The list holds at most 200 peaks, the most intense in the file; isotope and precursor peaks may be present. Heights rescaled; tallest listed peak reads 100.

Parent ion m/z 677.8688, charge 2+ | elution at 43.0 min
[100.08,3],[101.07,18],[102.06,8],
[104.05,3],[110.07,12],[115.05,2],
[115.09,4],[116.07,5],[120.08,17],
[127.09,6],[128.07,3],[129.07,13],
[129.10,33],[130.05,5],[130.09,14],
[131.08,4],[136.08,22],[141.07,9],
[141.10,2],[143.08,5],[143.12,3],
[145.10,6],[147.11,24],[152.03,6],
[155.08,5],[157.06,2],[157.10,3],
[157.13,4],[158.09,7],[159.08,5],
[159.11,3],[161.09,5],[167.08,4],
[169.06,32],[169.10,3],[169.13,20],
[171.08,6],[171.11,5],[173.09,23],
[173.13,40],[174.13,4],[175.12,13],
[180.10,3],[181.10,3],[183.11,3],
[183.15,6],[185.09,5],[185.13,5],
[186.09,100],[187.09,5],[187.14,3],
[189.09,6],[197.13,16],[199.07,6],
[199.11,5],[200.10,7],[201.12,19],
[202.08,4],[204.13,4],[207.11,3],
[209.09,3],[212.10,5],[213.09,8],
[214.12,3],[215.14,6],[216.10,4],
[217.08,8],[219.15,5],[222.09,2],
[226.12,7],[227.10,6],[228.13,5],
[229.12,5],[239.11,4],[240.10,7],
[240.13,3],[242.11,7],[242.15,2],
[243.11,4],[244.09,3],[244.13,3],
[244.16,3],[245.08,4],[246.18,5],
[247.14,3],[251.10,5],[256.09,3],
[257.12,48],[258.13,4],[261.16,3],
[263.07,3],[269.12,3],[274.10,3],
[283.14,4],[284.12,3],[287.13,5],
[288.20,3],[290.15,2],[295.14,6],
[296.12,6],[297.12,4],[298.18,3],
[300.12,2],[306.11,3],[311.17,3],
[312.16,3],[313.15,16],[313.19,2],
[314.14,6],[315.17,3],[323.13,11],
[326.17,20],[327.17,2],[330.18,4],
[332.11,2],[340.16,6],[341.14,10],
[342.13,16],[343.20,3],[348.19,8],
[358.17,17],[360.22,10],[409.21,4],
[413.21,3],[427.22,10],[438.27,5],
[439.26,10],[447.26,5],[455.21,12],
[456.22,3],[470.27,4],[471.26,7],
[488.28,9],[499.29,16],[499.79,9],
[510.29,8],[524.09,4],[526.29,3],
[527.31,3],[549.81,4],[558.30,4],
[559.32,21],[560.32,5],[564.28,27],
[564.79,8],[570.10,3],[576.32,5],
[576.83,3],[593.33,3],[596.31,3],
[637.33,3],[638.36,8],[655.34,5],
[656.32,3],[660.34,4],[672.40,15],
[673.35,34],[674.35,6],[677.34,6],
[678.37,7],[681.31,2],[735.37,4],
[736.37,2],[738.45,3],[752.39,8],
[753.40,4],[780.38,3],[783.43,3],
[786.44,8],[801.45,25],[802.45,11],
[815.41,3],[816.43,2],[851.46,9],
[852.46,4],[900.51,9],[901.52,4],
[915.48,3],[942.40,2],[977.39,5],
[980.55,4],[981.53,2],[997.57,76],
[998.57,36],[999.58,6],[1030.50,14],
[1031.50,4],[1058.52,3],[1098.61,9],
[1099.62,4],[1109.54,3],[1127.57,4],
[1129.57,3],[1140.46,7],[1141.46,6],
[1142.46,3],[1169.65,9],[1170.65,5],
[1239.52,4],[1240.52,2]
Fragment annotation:
- y1, 147.11
- y2, 246.18
- y3, 360.22
- y4, 488.28
- y5, 559.32
- y6, 672.40
- y7, 801.45
- y8, 900.51
- y9, 997.57
- y9^2, 499.29
- y10, 1098.61
- y10^2, 549.81
- y11, 1169.65
- b2, 186.09
- b3, 257.12
- b4, 358.17
- y1-H2O, 129.10
- y1-NH3, 130.09
- y4-H2O, 470.27
- y4-NH3, 471.26
- y7-H2O, 783.43
- y11-H2O^2, 576.32
- b2-NH3, 169.06
- b3-H2O, 239.11
- b3-NH3, 240.10
- b4-NH3, 341.14
- a2, 158.09
- a4, 330.18
- internal AT-CO, 145.10
- internal AT-H2O, 155.08
- internal LA-CO, 157.13
- internal PV-CO, 169.13
- internal TP-CO, 171.11
- internal AT, 173.09
- internal TP-H2O, 181.10
- internal LA, 185.13
- internal PV, 197.13
- internal TP, 199.11
- internal QA, 200.10
- internal VE-CO, 201.12
- internal NV, 214.12
- internal VE, 229.12
- internal QN, 243.11
- internal TPV, 298.18
- internal LAQ, 313.19
- internal PVE, 326.17
- internal TPVE, 427.22
- internal PVEL, 439.26
- internal PVELA, 510.29
- immonium Q, 101.07
- immonium E, 102.06
- b2+i, 187.09
- b3+i, 258.13
- internal PVE+i, 327.17
- y9^2+i, 499.79
- y5+i, 560.32
- y11-H2O^2+i, 576.83
- y7+i, 802.45
- y8+i, 901.52
- y9+i, 998.57
- y9+2i, 999.58
- y10+i, 1099.62
- y11+i, 1170.65
ID: GQATPVELAQNVK (prob. 99%)
Chemical formula: C58H99N17O20 | Monoisotopic mass: 1353.7252 Da | Explained intensity: 52% | Backbone bonds with an ion: 11 of 12 | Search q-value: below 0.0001 | Observed mass: 1353.723 Da | Order not shown by the fragments: G1-Q2

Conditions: Organism of origin: Drosophila melanogaster. Cleavage enzyme: trypsin. Peptides were fragmented with HCD and the spectra were recorded on Q Exactive.